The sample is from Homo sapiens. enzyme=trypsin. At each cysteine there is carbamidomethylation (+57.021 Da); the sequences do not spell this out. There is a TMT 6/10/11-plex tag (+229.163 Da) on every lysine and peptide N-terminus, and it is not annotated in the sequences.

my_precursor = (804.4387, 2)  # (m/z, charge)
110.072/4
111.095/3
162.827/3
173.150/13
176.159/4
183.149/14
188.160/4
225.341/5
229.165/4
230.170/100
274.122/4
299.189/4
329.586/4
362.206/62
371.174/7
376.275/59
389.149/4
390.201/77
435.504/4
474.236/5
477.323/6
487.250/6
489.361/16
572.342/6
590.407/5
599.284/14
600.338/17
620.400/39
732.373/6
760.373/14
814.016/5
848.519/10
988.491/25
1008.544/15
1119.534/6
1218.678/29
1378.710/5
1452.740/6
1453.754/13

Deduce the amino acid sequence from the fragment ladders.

The uncharged mass of the precursor at m/z 804.4387 (2+) is 1606.863 Da.

Stepping through the y ions from the C-terminus, beginning from water plus a proton (19.018):
y1 376.275: +357.257 = K(+229.16)
y2 489.361: +113.086 = L/I
y3 620.400: +131.039 = M
y5 848.519: +228.119 = a gap consistent with D + L/I, or E + V
y6 1008.544: +160.025 = C(+57.02)
y8 1218.678: +210.134 = a gap consistent with L/I + P
Delta (MH+ - last y): 389.19 = C(+57.02) with the terminal +229.16

Series: b; read from: N-terminus; start: a proton (1.007):
b1 390.201: +389.194 = C(+57.02) with the terminal +229.16
b2 487.250: +97.049 = P
b3 600.338: +113.088 = L/I
b4 760.373: +160.035 = C(+57.02)
b6 988.491: +228.118 = a gap consistent with D + L/I, or E + V
b7 1119.534: +131.043 = M
End of the b ladder to MH+ - H2O: 470.33 = a gap consistent with K(+229.16) + L/I

What the steps support is CPLC<228.118>MLK; they leave the rest open. Any L could be I.

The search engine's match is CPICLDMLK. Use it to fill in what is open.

The gap of 228.118 is LD, calculated 228.111.
Whole peptide: calculated 1606.865 Da, measured 1606.863.

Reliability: 99%
Matched peaks: y1 at 376.275 | y2 at 489.361 | y3 at 620.400 | y5 at 848.519 | y6 at 1008.544 | y8 at 1218.678 | b1 at 390.201 | b2 at 487.250 | b3 at 600.338 | b4 at 760.373 | b6 at 988.491 | b7 at 1119.534 | a1 at 362.206 | a3 at 572.342 | a4 at 732.373 | internal-IC at 274.122 | internal-PIC at 371.174 | internal-CLD at 389.149 | internal-PICLD at 599.284 | tag ion at 230.170